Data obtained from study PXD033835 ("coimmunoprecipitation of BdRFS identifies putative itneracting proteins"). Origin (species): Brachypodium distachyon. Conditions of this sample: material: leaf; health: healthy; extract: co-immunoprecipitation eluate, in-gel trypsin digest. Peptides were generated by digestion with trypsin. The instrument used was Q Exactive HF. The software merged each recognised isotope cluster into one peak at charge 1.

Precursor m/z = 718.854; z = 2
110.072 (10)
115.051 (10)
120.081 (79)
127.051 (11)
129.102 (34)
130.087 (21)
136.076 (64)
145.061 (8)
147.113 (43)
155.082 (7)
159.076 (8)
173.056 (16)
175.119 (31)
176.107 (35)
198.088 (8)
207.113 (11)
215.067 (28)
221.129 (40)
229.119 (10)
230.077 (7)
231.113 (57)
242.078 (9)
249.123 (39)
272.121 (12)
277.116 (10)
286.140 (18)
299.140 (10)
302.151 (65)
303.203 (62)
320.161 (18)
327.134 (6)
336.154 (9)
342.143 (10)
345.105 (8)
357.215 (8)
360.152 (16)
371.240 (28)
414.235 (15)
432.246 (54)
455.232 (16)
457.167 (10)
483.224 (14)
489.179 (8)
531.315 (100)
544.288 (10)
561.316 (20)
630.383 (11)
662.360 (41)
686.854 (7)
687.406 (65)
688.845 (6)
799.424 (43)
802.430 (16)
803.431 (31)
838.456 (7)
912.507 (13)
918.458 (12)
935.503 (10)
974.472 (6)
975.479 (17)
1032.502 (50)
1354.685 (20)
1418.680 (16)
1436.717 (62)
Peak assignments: immonium F = 120.08; y6 = 799.42; y5 = 662.36; a2 = 249.12; y1 = 175.12; y3 = 371.24; y4 = 561.32; b3-H2O = 360.15; y7 = 912.51; b2 = 277.12; y4-NH3 = 544.29; immonium H = 110.07; precursor-CH4SO(2+) = 686.85
Top candidate: EFTM[Oxidation]LHTW[Trp->Kynurenin]PVR [90%]
Modifications: oxidation on M4 and oxidation to kynurenine on W8 | Molecular formula: C65H97N17O18S | Monoisotopic mass: 1435.6918 Da | Bonds covered: 7 of 10 | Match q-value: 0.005 | Protein: V-type proton ATPase catalytic subunit A (LOC100842214, I1GVU2) | Neutral mass: 1435.693 Da | Stretches of unproven order: E1-F2, T3-M4, P9-V10